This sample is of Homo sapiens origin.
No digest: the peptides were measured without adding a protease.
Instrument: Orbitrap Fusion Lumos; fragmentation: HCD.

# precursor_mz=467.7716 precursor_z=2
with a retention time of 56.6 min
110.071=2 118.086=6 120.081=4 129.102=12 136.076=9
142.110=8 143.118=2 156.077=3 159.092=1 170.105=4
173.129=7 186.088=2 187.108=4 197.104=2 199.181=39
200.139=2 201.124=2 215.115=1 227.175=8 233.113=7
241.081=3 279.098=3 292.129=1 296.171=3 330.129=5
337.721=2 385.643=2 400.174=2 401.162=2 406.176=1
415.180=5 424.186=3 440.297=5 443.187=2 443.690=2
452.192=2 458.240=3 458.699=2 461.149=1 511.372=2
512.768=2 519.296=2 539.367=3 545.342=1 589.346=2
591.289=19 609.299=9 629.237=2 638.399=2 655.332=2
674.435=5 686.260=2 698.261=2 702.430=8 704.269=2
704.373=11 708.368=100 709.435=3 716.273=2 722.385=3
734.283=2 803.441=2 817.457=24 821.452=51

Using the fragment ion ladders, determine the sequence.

A precursor at m/z 467.7716 with charge 2+ means a neutral mass of 933.529 Da.

y ladder (C-terminus first), start = water + proton (19.018):
y1 118.086: +99.068 = V
y2 233.113: +115.027 = D
y? 708.368: +475.255 = a stretch that the mass alone does not identify
y? 821.452: +113.084 = L/I
Interval from the last y ion to the full peptide (MH+): 113.08 = L/I

With a proton (1.007) as the starting point, the b ladder from the N-terminus reads:
b2 227.175: +226.168 = tentatively L/I + L/I
b4 440.297: +213.122 = a gap consistent with G + R, or N + V
b5 539.367: +99.070 = V
b6 702.430: +163.063 = Y
b7 817.457: +115.027 = D
Going from the last b ion to the whole peptide (MH+ minus water): 99.07 = V

The steps fix LL[213.122]VYDV, where a mass stands for residues that they leave open. L is written for L/I.

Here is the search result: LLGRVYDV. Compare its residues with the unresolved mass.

Gap 213.122 -> GR (213.123)
The peptide's calculated mass is 933.528 Da.

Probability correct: 99%
Peak labels:
y1 118.086
imm. Y 136.076
a2 199.181
b2 227.175
y2 233.113
internal YD 279.098
b4 440.297
a5 511.372
b5 539.367
a6 674.435
b6 702.430
y6 708.368
y7-H2O 803.441
b7 817.457
y7 821.452